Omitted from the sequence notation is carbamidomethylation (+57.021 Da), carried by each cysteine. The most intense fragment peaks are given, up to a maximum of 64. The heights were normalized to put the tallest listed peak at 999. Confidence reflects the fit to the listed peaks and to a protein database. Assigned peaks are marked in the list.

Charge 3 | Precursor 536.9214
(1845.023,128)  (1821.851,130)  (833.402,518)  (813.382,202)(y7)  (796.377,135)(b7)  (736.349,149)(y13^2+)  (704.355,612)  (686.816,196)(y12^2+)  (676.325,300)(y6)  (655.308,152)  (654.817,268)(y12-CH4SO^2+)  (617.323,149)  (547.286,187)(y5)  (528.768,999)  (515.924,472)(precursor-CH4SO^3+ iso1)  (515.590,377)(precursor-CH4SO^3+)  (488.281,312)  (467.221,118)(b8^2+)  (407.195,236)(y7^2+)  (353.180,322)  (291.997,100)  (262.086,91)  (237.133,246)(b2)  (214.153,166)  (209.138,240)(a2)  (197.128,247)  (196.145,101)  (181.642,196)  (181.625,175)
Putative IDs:
- HVNM[Oxidation]GQIHEDSIGR - 90%
Mods: oxidation on M4
Formula: C65H105N23O23S
Calculated monoisotopic mass: 1607.7474 Da
Precursor error: -3.1 ppm
Explained intensity: 42%
Bonds covered: 5 of 13
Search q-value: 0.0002
Probable second peptide in the scan: QIESEGGNLK [z=2] - y5 488.281, y6 617.323, y7 704.355, y8 833.402

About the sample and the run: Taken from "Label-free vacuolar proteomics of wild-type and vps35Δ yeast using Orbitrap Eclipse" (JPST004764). The material is from Saccharomyces cerevisiae. The study asks which proteins, especially retromer cargoes, accumulate in the vacuole when the retromer subunit Vps35 is missing. Vacuoles were isolated from wild-type and vps35 deletion budding yeast grown to stationary phase and compared by label-free proteomics. Recorded for this sample: strain: BY4741; material: isolated vacuoles; genotype: vps35 deletion; time: stationary phase. The enzyme used for digestion was trypsin. MS2 spectra: HCD, acquired on Orbitrap Eclipse.